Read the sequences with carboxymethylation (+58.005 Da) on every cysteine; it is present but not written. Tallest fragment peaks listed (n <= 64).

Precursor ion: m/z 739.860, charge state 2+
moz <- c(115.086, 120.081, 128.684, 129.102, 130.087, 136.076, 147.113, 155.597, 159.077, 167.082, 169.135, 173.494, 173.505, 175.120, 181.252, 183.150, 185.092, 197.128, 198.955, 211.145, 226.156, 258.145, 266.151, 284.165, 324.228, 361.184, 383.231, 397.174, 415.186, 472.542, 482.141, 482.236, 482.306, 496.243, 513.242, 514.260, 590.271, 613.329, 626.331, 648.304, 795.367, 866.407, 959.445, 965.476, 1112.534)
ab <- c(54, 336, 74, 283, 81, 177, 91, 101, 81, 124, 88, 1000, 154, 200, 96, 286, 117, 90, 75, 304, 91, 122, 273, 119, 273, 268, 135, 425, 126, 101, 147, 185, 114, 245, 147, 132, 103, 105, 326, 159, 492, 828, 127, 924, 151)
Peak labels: 120.081 = F immonium | 167.082 = internal-PS-H2O | 175.120 = y1 | 185.092 = internal-PS | 266.151 = internal-PSV-H2O | 284.165 = internal-PSV | 361.184 = y3 | 383.231 = internal-PSVV | 397.174 = b4-H2O | 415.186 = b4 | 496.243 = b5-H2O | 514.260 = b5 | 613.329 = b6 | 648.304 = y6 | 795.367 = y7 | 866.407 = y8 | 965.476 = y9
Candidate sequences:
#1 (+27.99)-TTPSVVAFTADGER	leaning, 80%
#2 TTPS(+27.99)VVAFTADGER	doubtful, 5%
Protein match: Stress-70 protein, mitochondrial (HSPA9, P38646); Protein positions: 86-99; Measured neutral mass: 1477.705 Da

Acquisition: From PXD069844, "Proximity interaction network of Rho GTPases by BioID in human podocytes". organism=Homo sapiens. Sample conditions: material: immortalized podocytes, streptavidin pulldown; treatment: BioID bait Cdc42; genotype: wild type. Peptides were generated by digestion with trypsin. Instrument | Orbitrap Fusion.